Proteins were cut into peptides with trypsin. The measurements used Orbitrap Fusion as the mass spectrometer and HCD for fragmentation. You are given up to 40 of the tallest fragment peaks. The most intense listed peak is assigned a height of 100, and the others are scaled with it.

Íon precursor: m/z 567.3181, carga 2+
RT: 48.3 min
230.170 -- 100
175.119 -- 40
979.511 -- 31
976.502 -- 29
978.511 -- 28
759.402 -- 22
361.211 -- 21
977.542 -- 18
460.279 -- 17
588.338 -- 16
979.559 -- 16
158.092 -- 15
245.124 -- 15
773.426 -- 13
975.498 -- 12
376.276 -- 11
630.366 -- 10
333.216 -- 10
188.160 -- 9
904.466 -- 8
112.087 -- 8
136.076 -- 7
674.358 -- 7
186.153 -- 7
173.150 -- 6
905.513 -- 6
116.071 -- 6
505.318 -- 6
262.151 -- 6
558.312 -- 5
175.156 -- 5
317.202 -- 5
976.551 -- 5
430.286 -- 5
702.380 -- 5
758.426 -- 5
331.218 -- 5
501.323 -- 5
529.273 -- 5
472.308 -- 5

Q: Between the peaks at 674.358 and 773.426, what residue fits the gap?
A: Delta = 99.068; match: valine (V) (residue mass 99.068).

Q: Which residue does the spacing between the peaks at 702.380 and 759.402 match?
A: gap=57.022; residue=glycine (G); residue mass=57.021

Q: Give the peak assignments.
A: immonium R-NH3 at 112.09 | y1-NH3 at 158.09 | y1 at 175.12 | tag ion at 230.17 | y2-NH3 at 245.12 | y2 at 262.15 | a1 at 333.22 | b1 at 361.21 | b2 at 460.28 | y5-NH3 at 529.27 | precursor-H2O(2+) at 558.31 | b3 at 588.34 | y6 at 674.36 | b4 at 702.38 | b5 at 759.40 | y7 at 773.43

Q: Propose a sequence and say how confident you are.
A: [TMT6plex]-MVQNGLSR
ID confidence: 99%